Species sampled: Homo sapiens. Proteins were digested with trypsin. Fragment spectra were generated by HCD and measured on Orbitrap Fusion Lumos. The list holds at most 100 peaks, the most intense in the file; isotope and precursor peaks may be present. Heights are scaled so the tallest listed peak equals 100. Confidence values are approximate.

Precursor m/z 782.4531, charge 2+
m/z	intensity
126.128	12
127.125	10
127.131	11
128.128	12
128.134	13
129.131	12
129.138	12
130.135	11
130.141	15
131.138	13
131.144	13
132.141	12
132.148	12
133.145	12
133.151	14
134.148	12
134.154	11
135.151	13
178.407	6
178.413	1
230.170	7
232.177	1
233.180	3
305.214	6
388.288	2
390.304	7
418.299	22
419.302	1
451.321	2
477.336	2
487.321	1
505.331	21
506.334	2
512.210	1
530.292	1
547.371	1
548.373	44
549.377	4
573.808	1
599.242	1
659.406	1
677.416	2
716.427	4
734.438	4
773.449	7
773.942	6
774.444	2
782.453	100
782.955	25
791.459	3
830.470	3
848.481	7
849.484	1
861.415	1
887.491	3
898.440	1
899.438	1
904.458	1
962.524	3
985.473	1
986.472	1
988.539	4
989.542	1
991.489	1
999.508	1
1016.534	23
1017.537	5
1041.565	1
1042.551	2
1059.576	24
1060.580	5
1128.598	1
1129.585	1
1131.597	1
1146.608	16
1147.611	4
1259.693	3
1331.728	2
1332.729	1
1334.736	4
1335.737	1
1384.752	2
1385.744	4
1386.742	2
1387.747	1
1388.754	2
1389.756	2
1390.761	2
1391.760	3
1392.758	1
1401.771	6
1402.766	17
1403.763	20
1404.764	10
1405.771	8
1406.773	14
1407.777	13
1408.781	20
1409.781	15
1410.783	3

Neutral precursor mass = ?
By the relation M = (m/z − 1.00728) × 2, M is 1562.892 Da.

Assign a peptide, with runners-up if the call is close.
(+304.21)-LSPNGGGEPK(+304.21)
Probability correct: 0.99
Not ruled out: none in contention

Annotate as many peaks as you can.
[(782.45, "parent(2+)"), (548.37, "y2"), (782.96, "parent(2+)+i"), (1059.58, "y8"), (1016.53, "b8"), (418.30, "b1"), (505.33, "b2"), (1146.61, "y9"), (130.14, "reporter"), (133.15, "reporter"), (131.14, "reporter"), (128.13, "reporter"), (131.14, "reporter"), (135.15, "reporter"), (133.15, "reporter"), (126.13, "reporter"), (134.15, "reporter"), (129.14, "reporter"), (128.13, "reporter"), (132.14, "reporter"), (129.13, "reporter"), (132.15, "reporter"), (130.14, "reporter"), (134.15, "reporter"), (127.13, "reporter"), (127.13, "reporter"), (773.45, "b5"), (848.48, "y6"), (390.30, "a1"), (305.21, "whole tag"), (1017.54, "b8+i"), (1060.58, "y8+i"), (716.43, "b4"), (988.54, "a8"), (549.38, "y2+i"), (734.44, "y4"), (1147.61, "y9+i"), (887.49, "b7"), (791.46, "y5"), (830.47, "b6"), (962.52, "y7"), (451.32, "y1"), (477.34, "a2"), (506.33, "b2+i"), (677.42, "y3"), (1042.55, "y8-17"), (419.30, "b1+i"), (487.32, "b2-18"), (512.21, "PNGGGE internal"), (659.41, "y3-18"), (530.29, "y8(2+)"), (1128.60, "y9-18"), (1041.57, "y8-18"), (573.81, "y9(2+)"), (1129.59, "y9-17"), (999.51, "b8-17"), (849.48, "y6+i"), (989.54, "a8+i")]

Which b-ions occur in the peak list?
b1, b2, b4, b5, b6, b7 and b8.